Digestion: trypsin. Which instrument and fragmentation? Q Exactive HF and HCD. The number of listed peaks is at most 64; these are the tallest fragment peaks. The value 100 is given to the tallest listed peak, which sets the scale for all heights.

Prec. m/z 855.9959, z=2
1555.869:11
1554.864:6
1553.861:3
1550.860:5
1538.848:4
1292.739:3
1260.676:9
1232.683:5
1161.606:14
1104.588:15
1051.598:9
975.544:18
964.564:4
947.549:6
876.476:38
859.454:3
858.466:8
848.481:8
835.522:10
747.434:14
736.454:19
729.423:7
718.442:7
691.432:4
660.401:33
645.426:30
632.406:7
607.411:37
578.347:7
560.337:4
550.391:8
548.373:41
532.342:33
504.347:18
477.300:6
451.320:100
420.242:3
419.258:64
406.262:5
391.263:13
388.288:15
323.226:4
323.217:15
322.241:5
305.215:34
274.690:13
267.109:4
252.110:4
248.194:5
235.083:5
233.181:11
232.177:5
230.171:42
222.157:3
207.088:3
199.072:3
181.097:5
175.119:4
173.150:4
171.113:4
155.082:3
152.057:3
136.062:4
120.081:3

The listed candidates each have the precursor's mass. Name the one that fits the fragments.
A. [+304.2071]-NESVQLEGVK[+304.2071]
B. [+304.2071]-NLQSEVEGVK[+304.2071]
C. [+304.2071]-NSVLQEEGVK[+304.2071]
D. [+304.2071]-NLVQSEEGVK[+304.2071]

Option B: [+304.2071]-NLQSEVEGVK[+304.2071]. Count of matched b and y ions: 10 for A, 17 for B, 11 for C and 11 for D.

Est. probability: 0.99
Peak labels: {"y1": 451.320, "b1": 419.258, "b5": 876.476, "y3": 607.411, "whole tag": 305.215, "b3": 660.401, "b2": 532.342, "y4": 736.454, "b6": 975.544, "a2": 504.347, "b7": 1104.588, "b4": 747.434, "b8": 1161.606, "a1": 391.263, "y5": 835.522, "y7": 1051.598, "b9": 1260.676, "a5": 848.481, "y2": 550.391, "b5-H2O": 858.466, "y4-H2O": 718.442, "a3": 632.406, "b4-H2O": 729.423, "a6": 947.549, "a9": 1232.683, "y6": 964.564, "y9": 1292.739, "b5-NH3": 859.454}